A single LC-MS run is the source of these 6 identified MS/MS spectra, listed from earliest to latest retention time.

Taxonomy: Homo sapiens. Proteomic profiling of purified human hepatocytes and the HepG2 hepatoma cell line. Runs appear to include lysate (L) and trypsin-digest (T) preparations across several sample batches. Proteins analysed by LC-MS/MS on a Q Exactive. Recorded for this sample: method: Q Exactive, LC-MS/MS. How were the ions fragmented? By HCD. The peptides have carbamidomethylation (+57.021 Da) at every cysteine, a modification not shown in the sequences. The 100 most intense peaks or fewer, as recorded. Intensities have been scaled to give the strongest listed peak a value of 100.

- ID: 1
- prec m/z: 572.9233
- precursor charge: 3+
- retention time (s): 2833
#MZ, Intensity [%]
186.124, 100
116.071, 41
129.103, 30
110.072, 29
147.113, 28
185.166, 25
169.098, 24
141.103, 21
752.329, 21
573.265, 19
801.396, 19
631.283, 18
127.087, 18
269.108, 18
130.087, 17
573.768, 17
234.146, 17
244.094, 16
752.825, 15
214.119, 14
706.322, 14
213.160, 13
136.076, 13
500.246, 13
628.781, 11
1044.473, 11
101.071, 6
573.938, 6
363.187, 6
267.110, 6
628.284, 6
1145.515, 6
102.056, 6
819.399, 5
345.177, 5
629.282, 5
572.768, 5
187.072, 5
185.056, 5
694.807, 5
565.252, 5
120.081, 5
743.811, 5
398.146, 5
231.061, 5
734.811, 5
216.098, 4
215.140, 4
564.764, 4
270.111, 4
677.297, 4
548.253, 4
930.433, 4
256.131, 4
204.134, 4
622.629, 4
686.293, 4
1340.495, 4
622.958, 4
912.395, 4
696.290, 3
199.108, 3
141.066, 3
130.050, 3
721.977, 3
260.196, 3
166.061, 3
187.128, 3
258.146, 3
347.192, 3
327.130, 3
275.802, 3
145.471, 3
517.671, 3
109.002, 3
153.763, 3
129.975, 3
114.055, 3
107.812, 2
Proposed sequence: NVN[Deamidated]DQTNEGIMHESK
Chance of being right: 0.95
Modified residues: deamidation on N3
Interpreted peaks: 101.071 imm. Q | 102.056 imm. E | 110.072 imm. H | 129.103 y(1)-H2O | 130.087 y(1)-NH3 | 147.113 y(1) | 186.124 a(2) | 187.072 int. EG | 187.128 a(2) M+1 | 214.119 b(2) | 216.098 int. TN | 231.061 int. N[Deamidated]D | 234.146 y(2) | 244.094 int. DQ | 267.110 int. HE | 269.108 int. MH | 270.111 int. MH M+1 | 345.177 y(3)-H2O | 363.187 y(3) | 398.146 int. MHE | 500.246 y(4) | 564.764 y(10)-NH3^2+ | 628.284 y(11)-H2O^2+ | 628.781 y(11)-NH3^2+ | 629.282 y(11)-NH3^2+ M+1 | 631.283 y(5) | 686.293 y(12)-NH3^2+ | 694.807 y(12)^2+ | 743.811 y(13)-NH3^2+ | 752.329 y(13)^2+ | 752.825 y(13)^2+ M+1 | 801.396 y(7) | 930.433 y(8) | 1044.473 y(9) | 1145.515 y(10)

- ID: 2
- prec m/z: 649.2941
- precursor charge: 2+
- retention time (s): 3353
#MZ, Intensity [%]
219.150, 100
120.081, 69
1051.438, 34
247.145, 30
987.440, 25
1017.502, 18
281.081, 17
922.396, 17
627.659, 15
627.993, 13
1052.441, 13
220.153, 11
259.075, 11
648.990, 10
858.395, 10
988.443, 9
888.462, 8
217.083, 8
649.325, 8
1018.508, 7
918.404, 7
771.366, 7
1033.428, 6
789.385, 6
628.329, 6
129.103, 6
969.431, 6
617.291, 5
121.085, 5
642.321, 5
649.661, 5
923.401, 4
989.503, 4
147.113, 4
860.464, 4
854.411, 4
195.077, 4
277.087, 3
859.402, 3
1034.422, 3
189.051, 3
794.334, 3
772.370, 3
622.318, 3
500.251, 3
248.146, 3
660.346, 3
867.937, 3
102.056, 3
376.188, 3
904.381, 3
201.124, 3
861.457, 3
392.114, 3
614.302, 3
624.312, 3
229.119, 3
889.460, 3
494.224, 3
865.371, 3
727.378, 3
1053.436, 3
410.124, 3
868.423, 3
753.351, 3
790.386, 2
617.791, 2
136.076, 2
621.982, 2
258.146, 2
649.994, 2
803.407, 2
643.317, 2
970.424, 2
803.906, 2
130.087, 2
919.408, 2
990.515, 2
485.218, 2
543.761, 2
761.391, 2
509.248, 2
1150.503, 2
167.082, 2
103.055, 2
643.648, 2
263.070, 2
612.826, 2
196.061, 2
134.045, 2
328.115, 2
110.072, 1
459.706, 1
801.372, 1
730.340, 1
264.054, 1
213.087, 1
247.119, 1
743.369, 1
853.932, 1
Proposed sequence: FVEGAREVEM[Oxidation]D
Chance of being right: 0.99
Modified residues: oxidation on M10
Interpreted peaks: 102.056 imm. E | 120.081 imm. F | 121.085 imm. F M+1 | 134.045 y(1) | 201.124 int. VE-CO | 217.083 y(2)-CH4SO | 219.150 a(2) | 220.153 a(2) M+1 | 229.119 int. VE | 247.145 b(2) | 248.146 b(2) M+1 | 259.075 int. EM[Oxidation]-H2O | 263.070 y(2)-H2O | 277.087 int. EM[Oxidation] | 281.081 y(2) | 376.188 b(3) | 392.114 y(3)-H2O | 410.124 y(3) | 500.251 b(9)-H2O^2+ | 509.248 b(9)^2+ | 617.291 parent-CH4SO^2+ | 617.791 parent-CH4SO^2+ M+1 | 660.346 b(6) | 730.340 y(6)-CH4SO | 761.391 a(7) | 789.385 b(7) | 790.386 b(7) M+1 | 794.334 y(6) | 801.372 y(7)-CH4SO | 858.395 y(8)-CH4SO | 859.402 y(8)-CH4SO M+1 | 860.464 a(8) | 865.371 y(7) | 888.462 b(8) | 889.460 b(8) M+1 | 904.381 y(8)-H2O | 922.396 y(8) | 923.401 y(8) M+1 | 987.440 y(9)-CH4SO | 988.443 y(9)-CH4SO M+1 | 989.503 a(9) | 990.515 a(9) M+1 | 1017.502 b(9) | 1018.508 b(9) M+1 | 1033.428 y(9)-H2O | 1051.438 y(9) | 1052.441 y(9) M+1 | 1053.436 y(9) M+2 | 1150.503 y(10)

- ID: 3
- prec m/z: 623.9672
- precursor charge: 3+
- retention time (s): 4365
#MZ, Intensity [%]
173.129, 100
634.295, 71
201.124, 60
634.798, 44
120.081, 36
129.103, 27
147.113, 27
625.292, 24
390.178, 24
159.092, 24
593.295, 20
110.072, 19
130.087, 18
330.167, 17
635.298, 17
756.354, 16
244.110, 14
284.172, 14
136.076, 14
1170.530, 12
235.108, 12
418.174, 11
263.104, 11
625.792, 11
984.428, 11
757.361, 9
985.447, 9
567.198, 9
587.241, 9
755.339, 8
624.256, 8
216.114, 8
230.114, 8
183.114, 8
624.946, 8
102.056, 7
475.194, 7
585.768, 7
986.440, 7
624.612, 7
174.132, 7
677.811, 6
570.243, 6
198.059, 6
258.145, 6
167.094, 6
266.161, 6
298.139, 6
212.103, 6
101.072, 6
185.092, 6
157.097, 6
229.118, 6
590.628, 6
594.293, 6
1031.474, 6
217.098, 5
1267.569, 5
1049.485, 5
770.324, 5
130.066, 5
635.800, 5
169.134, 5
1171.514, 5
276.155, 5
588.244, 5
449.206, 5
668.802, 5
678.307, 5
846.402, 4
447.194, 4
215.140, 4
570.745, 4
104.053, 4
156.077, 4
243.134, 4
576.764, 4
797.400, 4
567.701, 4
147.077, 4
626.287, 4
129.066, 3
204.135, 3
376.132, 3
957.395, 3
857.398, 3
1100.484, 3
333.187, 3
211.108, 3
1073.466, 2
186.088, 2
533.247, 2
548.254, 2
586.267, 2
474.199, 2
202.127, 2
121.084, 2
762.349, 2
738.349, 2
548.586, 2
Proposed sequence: SLEVSSPPDTTEEVDHK
Chance of being right: 0.99
Modified residues: none
Interpreted peaks: 102.056 imm. E | 110.072 imm. H | 129.103 y(1)-H2O | 130.087 y(1)-NH3 | 147.113 y(1) | 157.097 int. SP-CO | 173.129 a(2) | 174.132 a(2) M+1 | 183.114 b(2)-H2O | 185.092 int. SP | 201.124 b(2) | 202.127 b(2) M+1 | 211.108 int. EV-H2O | 215.140 int. LE-CO | 229.118 int. EV | 243.134 int. LE | 266.161 y(2)-H2O | 284.172 y(2) | 330.167 b(3) | 576.764 y(10)-H2O^2+ | 585.768 y(10)^2+ | 586.267 y(10)^2+ M+1 | 634.295 y(11)^2+ | 634.798 y(11)^2+ M+1 | 635.298 y(11)^2+ M+2 | 635.800 y(11)^2+ M+3 | 668.802 y(12)-H2O^2+ | 677.811 y(12)^2+ | 678.307 y(12)^2+ M+1 | 738.349 y(6)-H2O | 756.354 y(6) | 757.361 y(6) M+1 | 762.349 y(14)-NH3^2+ | 797.400 b(8) | 857.398 y(7) | 1170.530 y(10)

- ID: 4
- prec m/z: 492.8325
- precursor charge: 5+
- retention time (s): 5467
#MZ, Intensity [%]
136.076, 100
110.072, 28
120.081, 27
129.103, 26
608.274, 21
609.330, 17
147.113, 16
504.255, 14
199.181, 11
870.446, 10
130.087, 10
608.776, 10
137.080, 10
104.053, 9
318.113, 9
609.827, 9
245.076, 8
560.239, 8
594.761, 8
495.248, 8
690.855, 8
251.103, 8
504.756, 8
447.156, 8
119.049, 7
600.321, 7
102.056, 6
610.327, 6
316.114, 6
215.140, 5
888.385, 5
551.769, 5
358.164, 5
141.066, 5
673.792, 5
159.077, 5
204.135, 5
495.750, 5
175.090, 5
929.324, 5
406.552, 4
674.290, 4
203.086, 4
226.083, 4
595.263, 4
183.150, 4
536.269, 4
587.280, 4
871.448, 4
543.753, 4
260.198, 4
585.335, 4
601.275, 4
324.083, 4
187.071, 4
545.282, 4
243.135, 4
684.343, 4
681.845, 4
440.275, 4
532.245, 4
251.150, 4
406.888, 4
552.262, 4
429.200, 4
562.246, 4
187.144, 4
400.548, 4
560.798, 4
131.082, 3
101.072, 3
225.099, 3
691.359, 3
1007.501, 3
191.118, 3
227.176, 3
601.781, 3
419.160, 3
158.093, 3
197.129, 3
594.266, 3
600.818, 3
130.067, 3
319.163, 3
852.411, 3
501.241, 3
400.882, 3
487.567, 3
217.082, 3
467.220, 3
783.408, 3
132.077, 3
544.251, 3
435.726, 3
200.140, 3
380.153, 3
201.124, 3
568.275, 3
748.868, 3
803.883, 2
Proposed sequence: MADELYNQDYPIHSVEDRHK
Chance of being right: 0.99
Modified residues: none
Interpreted peaks: 101.072 imm. Q | 102.056 imm. E | 104.053 imm. M | 110.072 imm. H | 129.103 y(1)-H2O | 130.087 y(1)-NH3 | 136.076 imm. Y | 137.080 imm. Y M+1 | 147.113 y(1) | 159.077 int. AD-CO | 175.090 a(2) | 187.071 int. AD | 203.086 b(2) | 215.140 int. EL-CO | 217.082 int. DE-CO | 225.099 int. HS | 243.135 int. EL | 245.076 int. DE | 251.150 int. IH | 316.114 int. ADE | 318.113 b(3) | 358.164 int. DEL | 406.552 y(10)^3+ | 406.888 y(10)^3+ M+1 | 419.160 a(4) | 429.200 int. ADEL | 435.726 y(7)^2+ | 440.275 y(3) | 447.156 b(4) | 495.248 y(8)-H2O^2+ | 495.750 y(8)-H2O^2+ M+1 | 504.255 y(8)^2+ | 504.756 y(8)^2+ M+1 | 532.245 a(5) | 560.239 b(5) | 560.798 y(9)^2+ | 600.321 y(10)-H2O^2+ | 600.818 y(10)-H2O^2+ M+1 | 609.330 y(10)^2+ | 609.827 y(10)^2+ M+1 | 610.327 y(10)^2+ M+2 | 681.845 y(11)-H2O^2+ | 684.343 y(5) | 690.855 y(11)^2+ | 691.359 y(11)^2+ M+1 | 783.408 y(6) | 803.883 y(13)-NH3^2+ | 870.446 y(7) | 871.448 y(7) M+1 | 1007.501 y(8)

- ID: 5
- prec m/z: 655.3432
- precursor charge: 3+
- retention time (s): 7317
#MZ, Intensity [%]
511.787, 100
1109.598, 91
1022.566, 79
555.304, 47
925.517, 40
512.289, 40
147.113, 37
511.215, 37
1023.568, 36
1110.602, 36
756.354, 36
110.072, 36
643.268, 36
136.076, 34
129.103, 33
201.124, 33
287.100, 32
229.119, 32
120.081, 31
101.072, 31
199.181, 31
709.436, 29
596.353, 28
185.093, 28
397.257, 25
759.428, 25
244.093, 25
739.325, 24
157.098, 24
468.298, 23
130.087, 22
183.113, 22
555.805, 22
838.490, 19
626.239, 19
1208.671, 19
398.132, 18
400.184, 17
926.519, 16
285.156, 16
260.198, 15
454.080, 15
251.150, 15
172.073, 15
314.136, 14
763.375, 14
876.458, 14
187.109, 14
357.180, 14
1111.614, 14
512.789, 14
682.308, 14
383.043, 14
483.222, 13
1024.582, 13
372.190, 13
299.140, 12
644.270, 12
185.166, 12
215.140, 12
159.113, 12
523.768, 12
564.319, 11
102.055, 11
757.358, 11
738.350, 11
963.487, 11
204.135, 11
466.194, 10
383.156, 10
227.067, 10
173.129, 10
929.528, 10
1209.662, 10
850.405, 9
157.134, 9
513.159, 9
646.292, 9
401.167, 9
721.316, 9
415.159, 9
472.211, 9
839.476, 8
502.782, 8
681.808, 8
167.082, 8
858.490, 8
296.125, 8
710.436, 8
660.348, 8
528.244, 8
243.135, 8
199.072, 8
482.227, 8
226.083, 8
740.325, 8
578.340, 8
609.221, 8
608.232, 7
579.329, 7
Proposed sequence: LDQDGNIVSPSEIQAHLK
Chance of being right: 0.99
Modified residues: none
Interpreted peaks: 101.072 imm. Q | 102.055 imm. E | 110.072 imm. H | 129.103 y(1)-H2O | 130.087 y(1)-NH3 | 147.113 y(1) | 157.098 int. SP-CO | 159.113 int. VS-CO | 167.082 int. SP-H2O | 172.073 int. GN | 185.093 int. SP | 187.109 int. VS | 201.124 a(2) | 215.140 int. EI-CO | 229.119 b(2) | 243.135 int. EI | 244.093 int. DQ | 251.150 int. HL | 260.198 y(2) | 285.156 int. GNI | 287.100 int. DGN | 296.125 int. PSE-H2O | 314.136 int. PSE | 357.180 b(3) | 397.257 y(3) | 400.184 int. DGNI | 401.167 int. SPSE | 415.159 int. QDGN | 468.298 y(4) | 472.211 b(4) | 502.782 y(9)-H2O^2+ | 511.215 b(5)-H2O | 511.787 y(9)^2+ | 512.289 y(9)^2+ M+1 | 512.789 y(9)^2+ M+2 | 555.304 y(10)^2+ | 555.805 y(10)^2+ M+1 | 579.329 y(5)-NH3 | 596.353 y(5) | 626.239 b(6)-NH3 | 643.268 b(6) | 644.270 b(6) M+1 | 709.436 y(6) | 710.436 y(6) M+1 | 738.350 b(7)-H2O | 739.325 b(7)-NH3 | 740.325 b(7)-NH3 M+1 | 756.354 b(7) | 757.358 b(7) M+1 | 838.490 y(7) | 925.517 y(8) | 926.519 y(8) M+1 | 1022.566 y(9) | 1023.568 y(9) M+1 | 1109.598 y(10) | 1110.602 y(10) M+1 | 1111.614 y(10) M+2 | 1208.671 y(11)

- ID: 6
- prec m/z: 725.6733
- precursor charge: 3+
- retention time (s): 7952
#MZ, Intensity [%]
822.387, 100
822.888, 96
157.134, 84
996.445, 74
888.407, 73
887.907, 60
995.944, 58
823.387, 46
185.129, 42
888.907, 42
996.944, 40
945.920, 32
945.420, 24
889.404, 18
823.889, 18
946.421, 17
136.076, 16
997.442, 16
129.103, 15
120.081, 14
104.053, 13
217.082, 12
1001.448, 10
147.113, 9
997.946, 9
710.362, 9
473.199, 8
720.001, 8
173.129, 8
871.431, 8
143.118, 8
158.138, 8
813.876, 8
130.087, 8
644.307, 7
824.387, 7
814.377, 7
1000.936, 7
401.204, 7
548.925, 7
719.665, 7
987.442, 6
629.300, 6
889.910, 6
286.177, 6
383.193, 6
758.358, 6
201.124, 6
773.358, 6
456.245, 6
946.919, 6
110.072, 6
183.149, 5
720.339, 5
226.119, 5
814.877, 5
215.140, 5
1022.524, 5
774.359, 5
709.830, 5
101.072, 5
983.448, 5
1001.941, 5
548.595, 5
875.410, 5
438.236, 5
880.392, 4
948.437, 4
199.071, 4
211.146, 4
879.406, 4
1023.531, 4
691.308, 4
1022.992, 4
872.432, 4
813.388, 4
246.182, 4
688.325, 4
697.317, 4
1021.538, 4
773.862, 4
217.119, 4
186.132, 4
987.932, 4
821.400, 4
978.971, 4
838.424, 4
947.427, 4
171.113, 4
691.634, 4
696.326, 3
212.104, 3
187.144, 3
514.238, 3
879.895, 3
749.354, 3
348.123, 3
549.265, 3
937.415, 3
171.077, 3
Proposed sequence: ALTDMPQMRMELERPGGNE
Chance of being right: 0.99
Modified residues: none
Interpreted peaks: 101.072 imm. Q | 104.053 imm. M | 157.134 a(2) | 158.138 a(2) M+1 | 185.129 b(2) | 186.132 b(2) M+1 | 187.144 int. LT-CO | 199.071 int. TD-H2O | 212.104 int. PGG | 215.140 int. LT | 217.082 int. TD | 226.119 int. PQ | 286.177 b(3) | 348.123 int. TDM | 383.193 b(4)-H2O | 401.204 b(4) | 473.199 y(5) | 514.238 b(5)-H2O | 629.300 b(6) | 644.307 y(11)^2+ | 709.830 y(12)^2+ | 719.665 parent-H2O^3+ | 720.001 parent-H2O^3+ M+1 | 720.339 parent-H2O^3+ M+2 | 813.388 y(14)-H2O^2+ | 813.876 y(14)-NH3^2+ | 814.377 y(14)-NH3^2+ M+1 | 814.877 y(14)-NH3^2+ M+2 | 822.387 y(14)^2+ | 822.888 y(14)^2+ M+1 | 823.387 y(14)^2+ M+2 | 823.889 y(14)^2+ M+3 | 871.431 y(8) | 872.432 y(8) M+1 | 887.907 y(15)^2+ | 888.407 y(15)^2+ M+1 | 888.907 y(15)^2+ M+2 | 889.404 y(15)^2+ M+3 | 945.420 y(16)^2+ | 945.920 y(16)^2+ M+1 | 946.421 y(16)^2+ M+2 | 946.919 y(16)^2+ M+3 | 983.448 y(9)-NH3 | 995.944 y(17)^2+ | 996.445 y(17)^2+ M+1 | 996.944 y(17)^2+ M+2 | 997.442 y(17)^2+ M+3